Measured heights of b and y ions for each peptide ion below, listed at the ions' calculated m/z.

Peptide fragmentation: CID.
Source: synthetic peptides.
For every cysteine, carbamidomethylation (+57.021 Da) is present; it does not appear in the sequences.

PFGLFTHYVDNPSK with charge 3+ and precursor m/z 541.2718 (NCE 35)
166.102 , 1 [y3(2+)]
234.145 , 6 [y2]
245.128 , 75 [b2]
302.150 , 24 [b3]
330.172 , 1 [y6(2+)]
331.198 , 26 [y3]
400.708 , 78 [b7(2+)]
411.703 , 4 [y7(2+)]
415.234 , 20 [b4]
445.241 , 143 [y4]
480.233 , 59 [y8(2+)]
482.240 , 69 [b8(2+)]
530.757 , 30 [y9(2+)]
531.774 , 25 [b9(2+)]
560.267 , 40 [y5]
562.302 , 11 [b5]
589.287 , 141 [b10(2+)]
604.291 , 92 [y10(2+)]
646.309 , 62 [b11(2+)]
659.336 , 115 [y6]
660.833 , 58 [y11(2+)]
663.350 , 19 [b6]
689.344 , 999 [y12(2+)]
694.835 , 7 [b12(2+)]
738.351 , 11 [b13(2+)]
762.878 , 616 [y13(2+)]
800.409 , 29 [b7]
822.399 , 152 [y7]
959.458 , 17 [y8]
963.472 , 2 [b8]
1060.506 , 8 [y9]
1062.541 , 4 [b9]
1177.568 , 3 [b10]
1207.574 , 6 [y10]
1291.611 , 5 [b11]

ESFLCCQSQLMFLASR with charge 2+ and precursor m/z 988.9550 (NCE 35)
333.188 , 250 [y3]
364.150 , 50 [b3]
446.272 , 397 [y4]
477.234 , 31 [b4]
483.265 , 22 [y8(2+)]
593.341 , 999 [y5]
637.265 , 126 [b5]
670.826 , 44 [y11(2+)]
724.381 , 828 [y6]
750.841 , 315 [y12(2+)]
797.296 , 72 [b6]
807.383 , 289 [y13(2+)]
837.465 , 546 [y7]
880.918 , 204 [y14(2+)]
924.434 , 282 [y15(2+)]
925.354 , 149 [b7]
965.524 , 412 [y8]
1012.386 , 41 [b8]
1052.556 , 523 [y9]
1140.445 , 177 [b9]
1180.614 , 297 [y10]
1253.529 , 274 [b10]
1340.645 , 802 [y11]
1384.569 , 432 [b11]
1500.676 , 482 [y12]
1531.638 , 207 [b12]
1613.760 , 37 [y13]
1644.722 , 377 [b13]
1715.759 , 174 [b14]
1802.791 , 85 [b15]
1847.860 , 15 [y15]

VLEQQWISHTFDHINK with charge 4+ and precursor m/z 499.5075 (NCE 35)
147.113 , 15 [y1]
171.104 , 9 [y4(3+)]
209.447 , 11 [y5(3+)]
213.160 , 711 [b2]
256.153 , 87 [y4(2+)]
258.470 , 79 [y6(3+)]
261.156 , 55 [y2]
292.152 , 2 [y7(3+)]
313.666 , 14 [y5(2+)]
337.838 , 8 [y8(3+)]
342.202 , 105 [b3]
366.849 , 93 [y9(3+)]
374.240 , 57 [y3]
387.201 , 19 [y6(2+)]
404.544 , 2 [y10(3+)]
437.725 , 81 [y7(2+)]
470.261 , 124 [b4]
506.254 , 121 [y8(2+)]
509.256 , 143 [y12(3+)]
511.299 , 96 [y4]
541.263 , 466 [b13(3+)]
549.770 , 605 [y9(2+)]
578.958 , 45 [b14(3+)]
598.320 , 226 [b5]
606.312 , 803 [y10(2+)]
616.972 , 70 [b15(3+)]
685.349 , 49 [b11(2+)]
699.352 , 999 [y11(2+)]
763.381 , 558 [y12(2+)]
773.394 , 53 [y6]
784.399 , 155 [b6]
811.392 , 33 [b13(2+)]
827.410 , 250 [y13(2+)]
874.442 , 58 [y7]
891.932 , 50 [y14(2+)]
897.483 , 15 [b7]
948.474 , 1 [y15(2+)]
984.515 , 3 [b8]
1011.501 , 7 [y8]
1098.533 , 7 [y9]
1121.574 , 1 [b9]
1211.617 , 1 [y10]

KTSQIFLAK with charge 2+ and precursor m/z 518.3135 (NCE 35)
147.113 , 14 [y1]
218.150 , 113 [y2]
223.124 , 1 [b4(2+)]
230.150 , 40 [b2]
279.666 , 1 [b5(2+)]
296.197 , 2 [y5(2+)]
317.182 , 12 [b3]
331.234 , 78 [y3]
353.200 , 11 [b6(2+)]
360.226 , 3 [y6(2+)]
403.742 , 10 [y7(2+)]
445.241 , 22 [b4]
445.261 , 22 [b8(2+)]
454.266 , 16 [y8(2+)]
478.302 , 179 [y4]
558.325 , 54 [b5]
591.386 , 95 [y5]
705.393 , 77 [b6]
719.445 , 67 [y6]
806.477 , 557 [y7]
818.477 , 159 [b7]
889.514 , 356 [b8]
907.525 , 999 [y8]

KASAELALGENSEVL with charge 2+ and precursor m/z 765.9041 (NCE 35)
231.170 , 47 [y2]
287.171 , 12 [b3]
336.190 , 1 [b7(2+)]
358.208 , 35 [b4]
360.213 , 11 [y3]
421.243 , 2 [b9(2+)]
447.245 , 16 [y4]
487.251 , 134 [b5]
542.785 , 24 [b11(2+)]
561.288 , 38 [y5]
586.301 , 87 [b12(2+)]
600.335 , 348 [b6]
650.823 , 474 [b13(2+)]
671.372 , 453 [b7]
690.330 , 33 [y6]
700.357 , 999 [b14(2+)]
747.352 , 488 [y7]
784.456 , 834 [b8]
841.478 , 85 [b9]
860.436 , 294 [y8]
931.473 , 188 [y9]
970.520 , 207 [b10]
1044.557 , 71 [y10]
1084.563 , 96 [b11]
1171.595 , 58 [b12]
1173.600 , 42 [y11]
1244.637 , 14 [y12]
1300.638 , 354 [b13]
1331.669 , 15 [y13]
1399.706 , 11 [b14]
1402.706 , 16 [y14]

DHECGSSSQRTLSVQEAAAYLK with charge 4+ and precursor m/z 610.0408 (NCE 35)
212.134 , 6 [y3(2+)]
253.093 , 31 [b2]
260.197 , 90 [y2]
283.171 , 20 [y5(2+)]
300.098 , 24 [b5(2+)]
318.689 , 11 [y6(2+)]
343.614 , 59 [b6(2+)]
382.136 , 15 [b3]
382.153 , 15 [b10(3+)]
383.211 , 82 [y7(2+)]
387.130 , 28 [b7(2+)]
423.260 , 134 [y3]
430.646 , 46 [b8(2+)]
447.240 , 439 [y8(2+)]
483.940 , 28 [y13(3+)]
494.297 , 268 [y4]
494.675 , 268 [b9(2+)]
496.774 , 136 [y9(2+)]
515.563 , 96 [b14(3+)]
526.626 , 62 [y14(3+)]
540.290 , 102 [y10(2+)]
542.166 , 58 [b4]
555.637 , 240 [y15(3+)]
558.250 , 415 [b15(3+)]
565.334 , 607 [y5]
596.832 , 314 [y11(2+)]
599.188 , 167 [b5]
601.264 , 913 [b16(3+)]
613.658 , 30 [y17(3+)]
623.249 , 315 [b11(2+)]
624.943 , 294 [b17(3+)]
636.372 , 465 [y6]
647.356 , 123 [y12(2+)]
648.622 , 324 [b18(3+)]
672.301 , 171 [b19(3+)]
679.791 , 507 [b12(2+)]
686.220 , 129 [b6]
723.307 , 655 [b13(2+)]
725.407 , 183 [y13(2+)]
726.655 , 255 [b20(3+)]
764.350 , 847 [b21(3+)]
765.414 , 696 [y7]
772.842 , 999 [b14(2+)]
773.252 , 999 [b7]
789.436 , 137 [y14(2+)]
832.952 , 190 [y15(2+)]
836.871 , 511 [b15(2+)]
860.284 , 22 [b8]
876.468 , 126 [y16(2+)]
893.473 , 233 [y8]
901.392 , 250 [b16(2+)]
936.911 , 116 [b17(2+)]
948.495 , 13 [y18(2+)]
972.429 , 22 [b18(2+)]
992.541 , 22 [y9]
1007.948 , 46 [b19(2+)]
1089.479 , 45 [b20(2+)]
1093.031 , 8 [y20(2+)]
1192.657 , 3 [y11]
1293.705 , 6 [y12]

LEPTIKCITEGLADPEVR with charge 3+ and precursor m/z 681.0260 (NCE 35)
202.119 , 1 [y3(2+)]
243.134 , 99 [b2]
250.645 , 11 [y4(2+)]
274.187 , 90 [y2]
340.187 , 6 [b3]
343.677 , 9 [y6(2+)]
400.219 , 31 [y7(2+)]
403.230 , 5 [y3]
421.726 , 4 [b7(2+)]
428.730 , 25 [y8(2+)]
441.234 , 20 [b4]
493.251 , 50 [y9(2+)]
500.283 , 717 [y4]
543.775 , 57 [y10(2+)]
554.318 , 95 [b5]
593.313 , 210 [b10(2+)]
600.317 , 999 [y11(2+)]
615.310 , 568 [y5]
621.824 , 196 [b11(2+)]
682.413 , 2 [b6]
686.347 , 84 [y6]
713.884 , 452 [b13(2+)]
744.380 , 38 [y13(2+)]
771.398 , 360 [b14(2+)]
799.431 , 87 [y7]
819.924 , 14 [b15(2+)]
842.444 , 12 [b7]
851.446 , 18 [y15(2+)]
856.452 , 140 [y8]
933.979 , 52 [b17(2+)]
955.528 , 37 [b8]
964.493 , 3 [y17(2+)]
985.495 , 37 [y9]
1056.576 , 24 [b9]
1086.543 , 15 [y10]
1185.618 , 21 [b10]
1242.640 , 26 [b11]
1541.788 , 6 [b14]

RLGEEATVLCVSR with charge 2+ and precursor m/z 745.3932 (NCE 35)
262.151 , 45 [y2]
270.192 , 49 [b2]
327.214 , 69 [b3]
361.219 , 110 [y3]
367.205 , 5 [y6(2+)]
379.196 , 22 [b7(2+)]
428.730 , 167 [b8(2+)]
453.247 , 13 [y8(2+)]
456.257 , 502 [b4]
485.272 , 50 [b9(2+)]
521.250 , 138 [y4]
565.287 , 39 [b10(2+)]
582.290 , 27 [y10(2+)]
585.299 , 556 [b5]
634.334 , 217 [y5]
656.336 , 166 [b6]
658.337 , 114 [b12(2+)]
667.343 , 39 [y12(2+)]
733.403 , 207 [y6]
757.384 , 177 [b7]
834.450 , 246 [y7]
856.452 , 552 [b8]
905.487 , 999 [y8]
969.536 , 645 [b9]
1034.530 , 800 [y9]
1129.567 , 330 [b10]
1163.573 , 60 [y10]
1220.594 , 377 [y11]
1228.635 , 206 [b11]
1315.667 , 355 [b12]
1333.678 , 559 [y12]

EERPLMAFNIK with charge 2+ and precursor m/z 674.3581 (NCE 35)
259.092 , 27 [b2]
260.197 , 173 [y2]
296.676 , 8 [y5(2+)]
313.169 , 6 [b5(2+)]
362.197 , 42 [y6(2+)]
374.240 , 76 [y3]
414.208 , 68 [b7(2+)]
415.194 , 178 [b3]
467.265 , 24 [y8(2+)]
487.742 , 46 [b8(2+)]
512.246 , 123 [b4]
521.308 , 149 [y4]
544.763 , 296 [b9(2+)]
545.315 , 380 [y9(2+)]
592.345 , 302 [y5]
601.305 , 345 [b10(2+)]
609.837 , 999 [y10(2+)]
625.330 , 182 [b5]
723.386 , 82 [y6]
756.371 , 250 [b6]
827.408 , 248 [b7]
836.470 , 122 [y7]
933.523 , 359 [y8]
974.476 , 285 [b8]
1088.519 , 551 [b9]
1089.624 , 215 [y9]
1201.603 , 476 [b10]
1218.666 , 43 [y10]

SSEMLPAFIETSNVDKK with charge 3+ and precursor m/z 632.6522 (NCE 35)
245.155 , 1 [y4(2+)]
275.208 , 17 [y2]
302.177 , 1 [y5(2+)]
304.114 , 49 [b3]
390.235 , 4 [y3]
396.217 , 3 [y7(2+)]
435.154 , 36 [b4]
460.738 , 2 [y8(2+)]
489.303 , 2 [y4]
517.280 , 12 [y9(2+)]
548.238 , 75 [b5]
590.814 , 11 [y10(2+)]
645.291 , 1 [b6]
674.859 , 773 [y12(2+)]
690.378 , 9 [y6]
716.328 , 8 [b7]
731.401 , 534 [y13(2+)]
791.426 , 6 [y7]
796.921 , 839 [y14(2+)]
861.443 , 999 [y15(2+)]
863.397 , 7 [b8]
904.959 , 34 [y16(2+)]
920.468 , 6 [y8]
976.481 , 4 [b9]
1033.552 , 1 [y9]
1180.621 , 1 [y10]
1348.711 , 1 [y12]